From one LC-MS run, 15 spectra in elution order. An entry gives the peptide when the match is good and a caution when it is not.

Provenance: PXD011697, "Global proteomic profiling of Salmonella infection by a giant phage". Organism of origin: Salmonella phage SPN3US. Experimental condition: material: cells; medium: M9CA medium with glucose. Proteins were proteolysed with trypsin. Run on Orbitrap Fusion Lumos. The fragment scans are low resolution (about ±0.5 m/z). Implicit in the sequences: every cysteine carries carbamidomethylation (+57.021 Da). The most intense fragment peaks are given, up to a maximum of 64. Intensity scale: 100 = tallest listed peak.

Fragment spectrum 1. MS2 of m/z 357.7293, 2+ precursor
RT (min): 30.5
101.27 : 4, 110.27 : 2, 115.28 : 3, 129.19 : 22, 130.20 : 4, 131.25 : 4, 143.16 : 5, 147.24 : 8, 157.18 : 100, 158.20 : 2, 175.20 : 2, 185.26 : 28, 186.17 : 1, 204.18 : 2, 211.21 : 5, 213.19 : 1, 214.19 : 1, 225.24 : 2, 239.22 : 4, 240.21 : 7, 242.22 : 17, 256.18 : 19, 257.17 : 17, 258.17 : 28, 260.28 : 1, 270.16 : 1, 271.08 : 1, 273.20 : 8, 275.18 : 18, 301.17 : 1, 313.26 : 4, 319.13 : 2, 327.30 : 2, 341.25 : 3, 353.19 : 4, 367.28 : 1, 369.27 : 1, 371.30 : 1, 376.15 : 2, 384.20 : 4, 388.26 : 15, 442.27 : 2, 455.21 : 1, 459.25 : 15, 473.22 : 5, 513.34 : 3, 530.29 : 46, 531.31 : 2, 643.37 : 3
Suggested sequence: ALAALQK
Estimated confidence: probable, 95%
Modifications: none; Bond coverage: 6 of 6
Fragment matches:
129.19,y(1)-H2O
147.24,y(1)
157.18,a(2)
185.26,b(2)
256.18,b(3)
258.17,y(2)-NH3
275.18,y(2)
327.30,b(4)
388.26,y(3)
459.25,y(4)
513.34,y(5)-NH3
530.29,y(5)
531.31,y(5) 13C
643.37,y(6)

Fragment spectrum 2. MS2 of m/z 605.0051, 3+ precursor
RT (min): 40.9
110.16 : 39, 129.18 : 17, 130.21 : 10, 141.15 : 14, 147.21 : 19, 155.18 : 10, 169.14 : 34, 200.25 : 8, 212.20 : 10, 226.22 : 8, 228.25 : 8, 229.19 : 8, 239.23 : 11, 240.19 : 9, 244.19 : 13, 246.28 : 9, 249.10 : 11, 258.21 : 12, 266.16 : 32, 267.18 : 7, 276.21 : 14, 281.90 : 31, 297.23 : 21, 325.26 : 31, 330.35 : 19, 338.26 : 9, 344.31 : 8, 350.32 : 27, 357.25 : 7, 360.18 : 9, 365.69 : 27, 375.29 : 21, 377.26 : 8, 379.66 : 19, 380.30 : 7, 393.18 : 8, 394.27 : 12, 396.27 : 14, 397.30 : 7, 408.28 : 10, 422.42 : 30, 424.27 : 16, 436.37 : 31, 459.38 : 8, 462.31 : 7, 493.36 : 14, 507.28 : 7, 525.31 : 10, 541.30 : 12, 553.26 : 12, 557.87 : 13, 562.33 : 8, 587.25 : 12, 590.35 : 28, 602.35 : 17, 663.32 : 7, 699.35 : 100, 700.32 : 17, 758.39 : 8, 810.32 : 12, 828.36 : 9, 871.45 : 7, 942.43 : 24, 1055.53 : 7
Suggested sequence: unknown

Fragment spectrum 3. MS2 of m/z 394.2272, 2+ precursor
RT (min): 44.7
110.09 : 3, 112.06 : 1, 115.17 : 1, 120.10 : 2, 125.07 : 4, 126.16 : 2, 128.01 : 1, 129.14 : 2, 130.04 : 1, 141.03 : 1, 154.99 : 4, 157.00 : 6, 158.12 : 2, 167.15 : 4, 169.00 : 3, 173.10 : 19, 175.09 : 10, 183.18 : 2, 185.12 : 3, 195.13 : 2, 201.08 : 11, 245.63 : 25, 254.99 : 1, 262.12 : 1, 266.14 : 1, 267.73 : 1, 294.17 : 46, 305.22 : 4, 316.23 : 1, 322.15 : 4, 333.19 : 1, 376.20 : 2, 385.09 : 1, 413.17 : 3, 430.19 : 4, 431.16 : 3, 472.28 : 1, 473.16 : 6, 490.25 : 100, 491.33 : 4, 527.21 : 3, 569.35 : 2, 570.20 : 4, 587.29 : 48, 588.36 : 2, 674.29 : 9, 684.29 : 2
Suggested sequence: LSPPAFR
Estimated confidence: probable, 90%
Modifications: none; Bond coverage: 5 of 6
Fragment matches:
157.00,y(1)-H2O
173.10,a(2)
175.09,y(1)
201.08,b(2)
245.63,y(4)++
294.17,y(5)++
305.22,y(2)-NH3
322.15,y(2)
473.16,y(4)-NH3
490.25,y(4)
491.33,y(4) 13C
570.20,y(5)-NH3
587.29,y(5)
588.36,y(5) 13C
674.29,y(6)

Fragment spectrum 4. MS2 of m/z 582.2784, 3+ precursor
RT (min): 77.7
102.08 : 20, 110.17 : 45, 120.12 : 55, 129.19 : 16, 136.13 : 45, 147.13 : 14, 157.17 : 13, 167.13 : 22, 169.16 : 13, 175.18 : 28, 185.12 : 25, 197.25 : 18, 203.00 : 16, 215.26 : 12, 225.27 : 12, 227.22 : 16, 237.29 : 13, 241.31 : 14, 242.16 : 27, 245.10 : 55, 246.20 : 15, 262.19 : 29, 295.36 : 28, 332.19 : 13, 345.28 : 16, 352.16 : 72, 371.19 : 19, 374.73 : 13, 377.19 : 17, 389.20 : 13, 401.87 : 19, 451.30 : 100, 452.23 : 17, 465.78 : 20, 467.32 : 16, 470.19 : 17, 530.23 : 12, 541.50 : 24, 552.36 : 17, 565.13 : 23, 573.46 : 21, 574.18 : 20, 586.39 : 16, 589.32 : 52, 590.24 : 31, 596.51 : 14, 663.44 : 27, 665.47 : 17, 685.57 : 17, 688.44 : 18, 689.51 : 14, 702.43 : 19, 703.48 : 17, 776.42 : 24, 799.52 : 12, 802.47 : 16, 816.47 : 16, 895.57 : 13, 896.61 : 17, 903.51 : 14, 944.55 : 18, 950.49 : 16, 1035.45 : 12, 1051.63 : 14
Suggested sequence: unassigned

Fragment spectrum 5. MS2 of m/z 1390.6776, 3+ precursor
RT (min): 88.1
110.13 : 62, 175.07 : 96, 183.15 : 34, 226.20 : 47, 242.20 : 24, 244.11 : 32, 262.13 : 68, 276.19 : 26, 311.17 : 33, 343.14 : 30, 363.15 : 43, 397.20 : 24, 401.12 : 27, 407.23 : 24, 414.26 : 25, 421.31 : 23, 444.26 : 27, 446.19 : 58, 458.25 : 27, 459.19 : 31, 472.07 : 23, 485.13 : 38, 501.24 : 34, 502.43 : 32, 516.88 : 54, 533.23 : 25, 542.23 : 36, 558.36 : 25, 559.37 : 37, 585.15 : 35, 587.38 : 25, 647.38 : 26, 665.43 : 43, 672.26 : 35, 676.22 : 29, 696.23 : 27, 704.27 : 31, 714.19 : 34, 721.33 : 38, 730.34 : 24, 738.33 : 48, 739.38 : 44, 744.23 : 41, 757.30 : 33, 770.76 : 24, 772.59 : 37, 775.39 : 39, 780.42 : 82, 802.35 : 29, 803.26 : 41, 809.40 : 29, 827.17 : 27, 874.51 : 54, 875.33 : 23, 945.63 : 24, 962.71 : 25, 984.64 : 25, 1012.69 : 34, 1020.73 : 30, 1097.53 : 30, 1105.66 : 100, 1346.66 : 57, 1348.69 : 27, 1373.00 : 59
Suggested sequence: none found

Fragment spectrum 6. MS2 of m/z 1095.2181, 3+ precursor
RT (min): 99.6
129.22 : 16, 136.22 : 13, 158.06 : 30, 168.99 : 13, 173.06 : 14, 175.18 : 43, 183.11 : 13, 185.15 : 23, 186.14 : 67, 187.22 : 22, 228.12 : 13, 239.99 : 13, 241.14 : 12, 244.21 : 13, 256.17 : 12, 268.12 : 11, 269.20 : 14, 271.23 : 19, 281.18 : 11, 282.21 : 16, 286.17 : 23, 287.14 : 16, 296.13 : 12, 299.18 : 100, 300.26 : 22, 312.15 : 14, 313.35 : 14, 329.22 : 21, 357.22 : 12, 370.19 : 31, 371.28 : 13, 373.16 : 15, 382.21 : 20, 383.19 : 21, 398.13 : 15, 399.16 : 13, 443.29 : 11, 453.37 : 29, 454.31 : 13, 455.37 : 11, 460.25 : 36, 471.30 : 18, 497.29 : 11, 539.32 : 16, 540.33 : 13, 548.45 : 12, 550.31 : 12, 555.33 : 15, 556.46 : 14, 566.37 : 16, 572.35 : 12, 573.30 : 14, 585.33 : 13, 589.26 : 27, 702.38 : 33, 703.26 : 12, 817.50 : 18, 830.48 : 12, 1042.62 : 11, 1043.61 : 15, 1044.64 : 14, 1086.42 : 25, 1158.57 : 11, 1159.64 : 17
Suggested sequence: no reliable match

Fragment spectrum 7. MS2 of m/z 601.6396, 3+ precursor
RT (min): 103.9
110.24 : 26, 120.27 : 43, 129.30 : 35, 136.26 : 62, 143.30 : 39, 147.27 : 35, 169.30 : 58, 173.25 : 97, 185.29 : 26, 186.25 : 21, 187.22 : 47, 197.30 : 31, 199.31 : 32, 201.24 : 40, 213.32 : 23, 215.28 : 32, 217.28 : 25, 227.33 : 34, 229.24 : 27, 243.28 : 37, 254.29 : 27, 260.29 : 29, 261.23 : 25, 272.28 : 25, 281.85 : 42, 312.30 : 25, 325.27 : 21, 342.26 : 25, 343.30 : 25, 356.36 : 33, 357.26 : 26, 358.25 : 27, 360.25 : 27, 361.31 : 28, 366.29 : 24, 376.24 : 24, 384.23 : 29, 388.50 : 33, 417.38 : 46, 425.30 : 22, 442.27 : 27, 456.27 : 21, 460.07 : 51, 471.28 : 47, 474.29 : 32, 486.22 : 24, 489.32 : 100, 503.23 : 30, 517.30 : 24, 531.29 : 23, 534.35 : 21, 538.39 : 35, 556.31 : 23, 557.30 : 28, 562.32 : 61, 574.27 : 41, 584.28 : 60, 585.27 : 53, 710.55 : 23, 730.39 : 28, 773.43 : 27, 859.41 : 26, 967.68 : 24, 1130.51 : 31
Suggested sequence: no confident match

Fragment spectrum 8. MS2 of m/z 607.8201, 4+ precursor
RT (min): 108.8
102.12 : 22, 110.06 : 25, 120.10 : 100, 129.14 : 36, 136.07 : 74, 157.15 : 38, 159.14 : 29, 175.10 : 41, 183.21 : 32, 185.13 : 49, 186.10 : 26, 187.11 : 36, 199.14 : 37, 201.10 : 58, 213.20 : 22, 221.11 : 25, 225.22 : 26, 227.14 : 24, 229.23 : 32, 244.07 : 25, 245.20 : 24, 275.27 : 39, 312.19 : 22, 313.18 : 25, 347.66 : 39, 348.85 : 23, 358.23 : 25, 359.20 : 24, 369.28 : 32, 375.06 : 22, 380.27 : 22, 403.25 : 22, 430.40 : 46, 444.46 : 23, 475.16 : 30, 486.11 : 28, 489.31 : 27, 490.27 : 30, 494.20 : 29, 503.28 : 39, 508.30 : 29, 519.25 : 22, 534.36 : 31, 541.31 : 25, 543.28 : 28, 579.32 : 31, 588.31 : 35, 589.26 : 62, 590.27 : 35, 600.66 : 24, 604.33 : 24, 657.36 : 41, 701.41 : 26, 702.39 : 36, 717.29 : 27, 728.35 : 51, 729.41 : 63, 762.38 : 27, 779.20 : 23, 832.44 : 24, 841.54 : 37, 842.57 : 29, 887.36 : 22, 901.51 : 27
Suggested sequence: unassigned

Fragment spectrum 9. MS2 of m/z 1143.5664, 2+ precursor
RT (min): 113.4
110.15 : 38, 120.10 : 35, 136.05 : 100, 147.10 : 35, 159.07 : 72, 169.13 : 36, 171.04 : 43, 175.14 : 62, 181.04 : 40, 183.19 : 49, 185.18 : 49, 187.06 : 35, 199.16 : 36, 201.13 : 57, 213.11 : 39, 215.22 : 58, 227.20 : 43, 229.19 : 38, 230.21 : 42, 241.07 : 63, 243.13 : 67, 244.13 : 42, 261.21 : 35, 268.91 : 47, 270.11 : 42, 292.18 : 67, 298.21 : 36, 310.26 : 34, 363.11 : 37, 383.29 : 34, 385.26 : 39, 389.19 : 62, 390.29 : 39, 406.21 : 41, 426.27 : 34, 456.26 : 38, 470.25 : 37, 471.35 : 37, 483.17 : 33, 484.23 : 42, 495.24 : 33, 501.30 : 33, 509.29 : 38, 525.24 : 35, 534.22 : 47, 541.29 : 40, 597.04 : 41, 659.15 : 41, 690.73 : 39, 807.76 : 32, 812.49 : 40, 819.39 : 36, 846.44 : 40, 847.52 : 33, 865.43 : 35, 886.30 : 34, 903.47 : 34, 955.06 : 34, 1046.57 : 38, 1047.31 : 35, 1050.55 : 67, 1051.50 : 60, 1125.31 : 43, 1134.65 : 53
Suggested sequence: not identified

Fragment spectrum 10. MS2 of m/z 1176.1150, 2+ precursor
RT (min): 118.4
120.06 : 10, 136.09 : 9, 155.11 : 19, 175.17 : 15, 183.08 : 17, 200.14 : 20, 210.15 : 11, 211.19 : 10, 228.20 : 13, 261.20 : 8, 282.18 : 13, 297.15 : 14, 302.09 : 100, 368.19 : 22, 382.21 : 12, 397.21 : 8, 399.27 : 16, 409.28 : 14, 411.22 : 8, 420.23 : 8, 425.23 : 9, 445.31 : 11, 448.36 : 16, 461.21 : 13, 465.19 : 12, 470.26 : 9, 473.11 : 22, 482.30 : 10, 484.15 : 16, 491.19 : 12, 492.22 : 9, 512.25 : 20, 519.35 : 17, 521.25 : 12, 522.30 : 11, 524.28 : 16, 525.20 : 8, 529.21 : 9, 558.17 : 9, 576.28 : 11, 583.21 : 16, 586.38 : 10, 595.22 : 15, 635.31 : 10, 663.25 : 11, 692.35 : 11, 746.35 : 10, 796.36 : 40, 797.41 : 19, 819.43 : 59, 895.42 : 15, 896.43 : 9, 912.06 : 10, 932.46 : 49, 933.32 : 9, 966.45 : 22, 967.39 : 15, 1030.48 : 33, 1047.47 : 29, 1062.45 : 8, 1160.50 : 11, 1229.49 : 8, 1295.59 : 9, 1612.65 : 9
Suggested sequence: no confident match

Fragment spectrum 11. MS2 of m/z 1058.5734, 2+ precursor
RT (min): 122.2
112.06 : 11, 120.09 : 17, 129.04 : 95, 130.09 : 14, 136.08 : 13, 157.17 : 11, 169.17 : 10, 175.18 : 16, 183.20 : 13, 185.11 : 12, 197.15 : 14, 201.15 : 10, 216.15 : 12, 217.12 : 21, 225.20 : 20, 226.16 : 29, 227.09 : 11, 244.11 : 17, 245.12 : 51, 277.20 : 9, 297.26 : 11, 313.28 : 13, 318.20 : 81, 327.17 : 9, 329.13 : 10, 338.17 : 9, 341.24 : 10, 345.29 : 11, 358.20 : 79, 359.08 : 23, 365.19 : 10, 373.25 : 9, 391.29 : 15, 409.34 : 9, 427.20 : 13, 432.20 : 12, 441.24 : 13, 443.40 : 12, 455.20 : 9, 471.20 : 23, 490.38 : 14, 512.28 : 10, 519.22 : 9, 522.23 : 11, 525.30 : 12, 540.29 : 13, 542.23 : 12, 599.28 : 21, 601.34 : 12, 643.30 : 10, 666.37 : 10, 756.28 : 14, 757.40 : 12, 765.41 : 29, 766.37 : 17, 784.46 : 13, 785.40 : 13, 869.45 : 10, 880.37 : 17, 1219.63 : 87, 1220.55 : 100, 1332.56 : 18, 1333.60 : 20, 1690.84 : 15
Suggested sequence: no peptide assigned

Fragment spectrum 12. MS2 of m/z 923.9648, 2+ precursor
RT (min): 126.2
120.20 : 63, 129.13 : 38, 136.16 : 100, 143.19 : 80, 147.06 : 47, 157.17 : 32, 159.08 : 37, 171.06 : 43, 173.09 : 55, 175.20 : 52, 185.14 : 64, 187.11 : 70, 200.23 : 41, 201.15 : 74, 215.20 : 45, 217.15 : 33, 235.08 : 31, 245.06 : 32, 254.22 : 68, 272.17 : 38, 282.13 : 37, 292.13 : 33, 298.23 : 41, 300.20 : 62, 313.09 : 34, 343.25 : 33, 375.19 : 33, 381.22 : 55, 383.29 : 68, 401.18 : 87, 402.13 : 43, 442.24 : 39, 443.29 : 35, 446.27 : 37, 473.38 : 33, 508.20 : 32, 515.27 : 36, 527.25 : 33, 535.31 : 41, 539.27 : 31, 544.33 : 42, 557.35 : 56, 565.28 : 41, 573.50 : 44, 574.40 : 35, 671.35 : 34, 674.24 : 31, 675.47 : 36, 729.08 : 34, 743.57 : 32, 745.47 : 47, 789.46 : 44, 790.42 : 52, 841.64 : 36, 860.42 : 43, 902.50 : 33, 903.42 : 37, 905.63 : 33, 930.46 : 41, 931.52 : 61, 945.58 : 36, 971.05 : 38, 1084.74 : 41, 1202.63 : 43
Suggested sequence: DTTTIIDGVGEEAAIQGR isolated at M+1
Estimated confidence: uncertain, 40%
Close rivals: QQSANAQLM[Oxidation]RGNQTKVG (outside chance, 30%)
The fragments do not clearly separate these candidates.
Fragment matches, assuming the first:
175.20,y(1)
217.15,b(2)
401.18,b(4)-H2O
473.38,y(4)
515.27,y(10)++
544.33,y(5)
930.46,y(9)

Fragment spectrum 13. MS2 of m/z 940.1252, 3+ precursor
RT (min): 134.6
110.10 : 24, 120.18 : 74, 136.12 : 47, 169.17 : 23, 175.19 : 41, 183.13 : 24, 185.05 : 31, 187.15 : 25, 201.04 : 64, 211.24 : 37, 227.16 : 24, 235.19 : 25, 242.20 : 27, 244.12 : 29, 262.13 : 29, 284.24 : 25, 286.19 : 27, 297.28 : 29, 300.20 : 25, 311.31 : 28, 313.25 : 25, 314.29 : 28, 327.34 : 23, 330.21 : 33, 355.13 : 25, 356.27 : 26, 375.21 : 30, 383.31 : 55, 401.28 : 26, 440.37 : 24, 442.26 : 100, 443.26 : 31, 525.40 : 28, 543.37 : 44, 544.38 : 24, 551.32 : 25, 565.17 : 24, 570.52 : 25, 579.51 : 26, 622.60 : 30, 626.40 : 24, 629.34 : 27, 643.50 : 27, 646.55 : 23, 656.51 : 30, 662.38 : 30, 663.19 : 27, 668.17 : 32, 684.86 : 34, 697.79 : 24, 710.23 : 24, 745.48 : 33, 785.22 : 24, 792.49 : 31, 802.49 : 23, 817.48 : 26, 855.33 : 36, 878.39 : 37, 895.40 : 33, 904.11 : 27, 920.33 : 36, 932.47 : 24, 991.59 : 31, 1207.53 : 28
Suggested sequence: no peptide assigned

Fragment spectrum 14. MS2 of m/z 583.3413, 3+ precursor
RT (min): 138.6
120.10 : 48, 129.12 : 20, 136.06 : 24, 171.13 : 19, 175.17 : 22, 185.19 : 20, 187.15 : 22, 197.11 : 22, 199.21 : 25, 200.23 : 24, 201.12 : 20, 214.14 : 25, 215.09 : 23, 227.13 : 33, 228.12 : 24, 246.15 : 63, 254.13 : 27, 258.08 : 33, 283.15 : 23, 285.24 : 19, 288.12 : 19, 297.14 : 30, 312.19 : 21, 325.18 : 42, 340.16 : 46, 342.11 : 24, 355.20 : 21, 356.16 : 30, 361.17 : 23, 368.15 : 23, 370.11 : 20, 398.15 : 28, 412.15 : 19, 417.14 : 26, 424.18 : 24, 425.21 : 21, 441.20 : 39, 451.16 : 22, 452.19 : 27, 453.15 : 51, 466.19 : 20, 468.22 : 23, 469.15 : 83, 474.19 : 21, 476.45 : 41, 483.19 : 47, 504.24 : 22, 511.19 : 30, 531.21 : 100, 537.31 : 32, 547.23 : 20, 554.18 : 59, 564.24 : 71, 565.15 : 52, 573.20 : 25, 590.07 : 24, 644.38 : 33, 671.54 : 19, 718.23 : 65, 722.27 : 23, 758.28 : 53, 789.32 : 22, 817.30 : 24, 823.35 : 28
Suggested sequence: not identified

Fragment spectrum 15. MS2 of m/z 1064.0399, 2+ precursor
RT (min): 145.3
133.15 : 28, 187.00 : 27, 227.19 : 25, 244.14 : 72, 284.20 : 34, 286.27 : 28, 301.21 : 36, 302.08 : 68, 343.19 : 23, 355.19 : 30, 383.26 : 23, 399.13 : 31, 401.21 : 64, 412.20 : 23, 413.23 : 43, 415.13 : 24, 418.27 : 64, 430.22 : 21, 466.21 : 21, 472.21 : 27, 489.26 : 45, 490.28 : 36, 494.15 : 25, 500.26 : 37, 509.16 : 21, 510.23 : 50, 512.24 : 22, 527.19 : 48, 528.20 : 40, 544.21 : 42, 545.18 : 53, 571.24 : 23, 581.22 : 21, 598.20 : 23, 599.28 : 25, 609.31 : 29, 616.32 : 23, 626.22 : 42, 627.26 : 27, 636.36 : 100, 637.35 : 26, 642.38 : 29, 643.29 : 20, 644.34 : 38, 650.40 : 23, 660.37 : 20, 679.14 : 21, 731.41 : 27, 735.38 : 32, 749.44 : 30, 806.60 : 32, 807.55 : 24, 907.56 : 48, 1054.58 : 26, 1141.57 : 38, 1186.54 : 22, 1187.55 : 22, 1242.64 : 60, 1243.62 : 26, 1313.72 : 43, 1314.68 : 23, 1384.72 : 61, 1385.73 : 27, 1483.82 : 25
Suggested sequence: none found